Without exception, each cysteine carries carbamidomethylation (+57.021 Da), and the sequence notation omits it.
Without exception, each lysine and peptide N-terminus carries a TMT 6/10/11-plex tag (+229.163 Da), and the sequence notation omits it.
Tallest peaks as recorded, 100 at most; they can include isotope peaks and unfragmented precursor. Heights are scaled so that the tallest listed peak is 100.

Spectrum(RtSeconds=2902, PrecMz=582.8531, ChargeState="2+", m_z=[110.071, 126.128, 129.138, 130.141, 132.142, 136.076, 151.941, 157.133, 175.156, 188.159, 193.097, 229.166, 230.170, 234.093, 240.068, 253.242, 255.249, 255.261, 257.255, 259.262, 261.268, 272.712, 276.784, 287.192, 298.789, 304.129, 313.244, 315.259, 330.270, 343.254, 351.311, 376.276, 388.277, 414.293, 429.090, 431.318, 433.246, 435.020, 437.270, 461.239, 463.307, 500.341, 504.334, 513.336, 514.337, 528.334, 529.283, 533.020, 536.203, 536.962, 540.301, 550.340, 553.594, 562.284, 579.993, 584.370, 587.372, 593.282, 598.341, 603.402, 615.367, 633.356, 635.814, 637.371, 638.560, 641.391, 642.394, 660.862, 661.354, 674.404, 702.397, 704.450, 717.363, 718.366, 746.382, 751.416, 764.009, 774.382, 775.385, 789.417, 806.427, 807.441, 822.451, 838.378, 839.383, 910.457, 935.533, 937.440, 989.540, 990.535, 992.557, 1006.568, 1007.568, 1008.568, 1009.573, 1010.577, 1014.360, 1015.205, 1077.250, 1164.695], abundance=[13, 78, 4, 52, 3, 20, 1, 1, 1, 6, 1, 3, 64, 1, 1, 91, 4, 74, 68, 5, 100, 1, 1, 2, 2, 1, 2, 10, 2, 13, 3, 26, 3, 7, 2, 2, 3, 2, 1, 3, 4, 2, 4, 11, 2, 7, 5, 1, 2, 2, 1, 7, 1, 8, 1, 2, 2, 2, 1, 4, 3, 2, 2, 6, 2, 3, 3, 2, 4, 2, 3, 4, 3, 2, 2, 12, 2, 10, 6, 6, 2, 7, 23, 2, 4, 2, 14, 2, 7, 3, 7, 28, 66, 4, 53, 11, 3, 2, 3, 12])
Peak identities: y1 +K = 376.276 | y2 +S = 463.307 | y3 +S = 550.340 | y4 +S = 637.371 | y5 +N = 751.416 | y6 +A = 822.451 | b1 +L = 343.254 | b2 +A = 414.293 | b3 +N = 528.334 | b4 +S = 615.367 | b5 +S = 702.397 | b4-NH3 = 598.341 | a1 = 315.259 | a3 = 500.341 | a4 = 587.372 | a5 = 674.404 | precursor = 1164.695 | whole tag = 230.170 | reporter = 126.128 | reporter = 129.138 | reporter = 130.141
Putative peptide: LANSSSK, 0.90
Chemical formula: C44[13C]8H91N11[15N]2O16
Precursor error: +0.1 ppm
Bond coverage: 6 of 6
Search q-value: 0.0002
Neutral mass: 1163.692 Da

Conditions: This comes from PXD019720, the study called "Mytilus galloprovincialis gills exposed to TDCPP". Material from Mytilus galloprovincialis was analysed. Sample details: run type: fraction series; material: gills; mixed conditions: control, solvent control (acetone) and TDCPP 10 µg/L at 7 and 28 days; extract: high pH reversed-phase peptide fraction; fraction: fraction 6. The protein sample was treated with trypsin for digestion. MS instrument: LTQ Orbitrap Elite.